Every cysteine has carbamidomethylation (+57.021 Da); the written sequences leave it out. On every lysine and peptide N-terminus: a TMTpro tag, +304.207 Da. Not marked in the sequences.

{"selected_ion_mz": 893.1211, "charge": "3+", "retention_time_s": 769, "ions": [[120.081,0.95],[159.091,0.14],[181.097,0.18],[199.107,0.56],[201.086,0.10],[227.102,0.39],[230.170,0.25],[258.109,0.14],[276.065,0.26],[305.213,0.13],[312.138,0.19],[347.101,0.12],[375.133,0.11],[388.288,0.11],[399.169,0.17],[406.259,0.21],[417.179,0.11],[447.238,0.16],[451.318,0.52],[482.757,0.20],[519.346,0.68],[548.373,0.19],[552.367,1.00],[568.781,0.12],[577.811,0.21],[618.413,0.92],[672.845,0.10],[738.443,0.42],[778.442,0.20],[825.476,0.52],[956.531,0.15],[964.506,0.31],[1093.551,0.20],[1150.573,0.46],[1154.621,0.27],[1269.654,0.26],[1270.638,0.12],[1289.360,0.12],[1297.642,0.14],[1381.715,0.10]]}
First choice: TLVCDAEGFPEPTMSWTK [firm, 99%]
Calculated mass: 2676.3425 Da; Mass error: -0.4 ppm; Intensity explained: 82%; Bond coverage: 14 of 17; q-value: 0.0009; Protein: Neural cell adhesion molecule 1 (NCAM1, P13591); Peptide ends: one end was not made by the enzyme
Fragment matches: immonium F 120.081, immonium W 159.091, internal PT-H2O 181.097, internal PT 199.107, internal AE 201.086, internal PE 227.102, internal AEG 258.109, internal CD 276.065, cleaved tag 305.213, internal CDA 347.101, internal VCD 375.133, b1 406.259, internal PTMS 417.179, y1 451.318, b2 519.346, y2 552.367, y7^2+ 577.811, b3 618.413, y3 738.443, b4 778.442, y4 825.476, y5 956.531, b6 964.506, b7 1093.551, b8 1150.573, y7 1154.621, b9 1297.642

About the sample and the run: Organism(s): Homo sapiens. Experimental condition: run type: fraction series; material: spinal cord tissue; extract: high-pH reversed-phase peptide fraction; fraction: 87. Digestion protease: trypsin. The spectra come from Orbitrap Astral, and fragmentation was by HCD.